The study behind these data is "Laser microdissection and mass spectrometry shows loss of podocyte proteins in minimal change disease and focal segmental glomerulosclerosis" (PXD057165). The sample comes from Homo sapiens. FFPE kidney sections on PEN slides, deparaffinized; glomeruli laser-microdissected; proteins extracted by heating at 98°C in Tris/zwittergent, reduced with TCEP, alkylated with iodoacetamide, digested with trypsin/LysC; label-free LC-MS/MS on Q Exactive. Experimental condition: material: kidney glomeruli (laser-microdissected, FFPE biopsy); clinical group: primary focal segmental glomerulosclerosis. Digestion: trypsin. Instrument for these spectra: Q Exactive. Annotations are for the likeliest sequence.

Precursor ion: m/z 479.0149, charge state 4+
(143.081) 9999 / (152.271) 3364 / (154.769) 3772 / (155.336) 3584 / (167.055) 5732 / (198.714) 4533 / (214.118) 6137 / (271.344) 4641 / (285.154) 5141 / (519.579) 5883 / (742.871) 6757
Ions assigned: 143.081 is b2, 214.118 is b3, 285.154 is b4
Suggested sequence: AAAAAAALQAKSDEKAAVAGK (confidence 0.60)